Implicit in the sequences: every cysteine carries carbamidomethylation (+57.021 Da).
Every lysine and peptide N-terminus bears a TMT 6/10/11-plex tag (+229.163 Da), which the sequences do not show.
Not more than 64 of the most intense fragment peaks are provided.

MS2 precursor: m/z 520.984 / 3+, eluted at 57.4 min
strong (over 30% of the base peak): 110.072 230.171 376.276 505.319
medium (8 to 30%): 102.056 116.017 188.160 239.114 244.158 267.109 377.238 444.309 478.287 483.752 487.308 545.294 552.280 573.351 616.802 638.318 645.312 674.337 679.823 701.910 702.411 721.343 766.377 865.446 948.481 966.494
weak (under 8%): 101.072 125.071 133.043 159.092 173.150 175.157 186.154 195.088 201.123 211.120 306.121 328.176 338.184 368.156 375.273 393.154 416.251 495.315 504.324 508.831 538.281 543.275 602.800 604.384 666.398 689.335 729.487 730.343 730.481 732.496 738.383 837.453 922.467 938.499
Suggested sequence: WEEPGKK
Match probability: 95%
Other candidates: none found
Formula: C64[13C]12H120N13[15N]3O18; Theoretical neutral mass: 1559.9280 Da; Cleavages seen: 4 of 6; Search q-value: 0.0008; Species: Felis catus; Residues whose order the peaks leave open: P4-K6
Peak identities: 376.276 = y1+, 444.309 = y4++, 508.831 = y5++, 573.351 = y6++, 416.251 = b1+, 545.294 = b2+, 674.337 = b3+, 102.056 = E immonium, 159.092 = W immonium, 230.171 = cleaved tag
Likely co-fragmented peptide: FTCQVTHEGSTVEK (4+), giving 478.287 = b2+, 505.319 = y2+, 604.384 = y3+, 638.318 = b3+, 766.377 = b4+, 865.446 = b5+, 966.494 = b6+

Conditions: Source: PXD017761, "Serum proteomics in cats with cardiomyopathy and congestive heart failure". Organism(s): Felis catus. Experimental condition: material: serum. Peptides were produced with trypsin as the protease. Instrument for these spectra: Q Exactive.